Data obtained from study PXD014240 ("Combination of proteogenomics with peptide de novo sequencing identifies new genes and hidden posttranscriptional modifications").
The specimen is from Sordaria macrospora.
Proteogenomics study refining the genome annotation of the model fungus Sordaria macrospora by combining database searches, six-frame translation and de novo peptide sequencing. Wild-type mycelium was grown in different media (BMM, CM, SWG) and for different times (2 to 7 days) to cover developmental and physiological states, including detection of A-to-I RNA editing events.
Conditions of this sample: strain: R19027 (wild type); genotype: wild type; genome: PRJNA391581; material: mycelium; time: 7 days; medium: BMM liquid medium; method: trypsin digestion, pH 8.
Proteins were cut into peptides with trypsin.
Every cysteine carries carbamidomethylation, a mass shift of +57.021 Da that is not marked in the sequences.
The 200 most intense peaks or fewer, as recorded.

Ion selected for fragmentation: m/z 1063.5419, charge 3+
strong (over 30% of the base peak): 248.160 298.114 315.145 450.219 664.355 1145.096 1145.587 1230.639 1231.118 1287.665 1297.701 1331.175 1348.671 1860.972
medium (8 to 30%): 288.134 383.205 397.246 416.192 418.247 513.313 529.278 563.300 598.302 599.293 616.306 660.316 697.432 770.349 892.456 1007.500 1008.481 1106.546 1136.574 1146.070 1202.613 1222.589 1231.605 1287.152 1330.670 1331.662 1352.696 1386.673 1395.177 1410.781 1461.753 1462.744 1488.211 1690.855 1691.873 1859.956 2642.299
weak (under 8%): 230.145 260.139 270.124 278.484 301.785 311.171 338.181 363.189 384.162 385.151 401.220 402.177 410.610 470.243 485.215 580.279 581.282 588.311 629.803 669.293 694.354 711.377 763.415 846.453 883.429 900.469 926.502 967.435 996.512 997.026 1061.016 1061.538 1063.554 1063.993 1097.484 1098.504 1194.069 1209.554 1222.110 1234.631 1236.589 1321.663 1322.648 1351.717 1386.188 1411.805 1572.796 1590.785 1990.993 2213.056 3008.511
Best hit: LTWQSIGNPAEMGITQLNKVDEVTISDTK
Confidence: confident, 99%
Other possibilities: none close
Chemical formula: C138H226N36O48S; Calculated mass: 3187.6071 Da; Error: -1.0 ppm; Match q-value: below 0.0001; Precursor neutral mass: 3187.604 Da; Order not fixed by the main ion series: L1-W3, G7-N8, P9-A10, G13-I14, T15-Q16, T28-K29
Matched peaks:
- 230.145: y2-H2O
- 248.160: y2
- 260.139: int TW-CO
- 270.124: int TW-H2O
- 288.134: int TW
- 315.145: int WQ
- 363.189: y3
- 383.205: b3-H2O
- 384.162: int WQS-H2O
- 401.220: b3
- 402.177: int WQS
- 416.192: int TWQ
- 450.219: y4
- 529.278: b4
- 563.300: y5
- 588.311: a5
- 598.302: b5-H2O
- 599.293: b5-NH3
- 616.306: b5
- 664.355: y6
- 711.377: b6-H2O
- 763.415: y7
- 883.429: b8-NH3
- 892.456: y8
- 900.469: b8
- 996.512: y18^2
- 1007.500: y9
- 1061.016: y19^2
- 1106.546: y10
- 1136.574: y21-NH3^2
- 1145.096: y21^2
- 1222.110: y23-NH3^2
- 1230.639: y23^2
- 1234.631: y11
- 1287.152: y24^2
- 1321.663: y25-H2O^2
- 1330.670: y25^2
- 1348.671: y12
- 1386.188: y26-NH3^2
- 1461.753: y13
- 1462.744: y13 M+1
- 1572.796: y14-NH3
- 1690.855: y15
- 1860.972: y17
- 2642.299: y25-H2O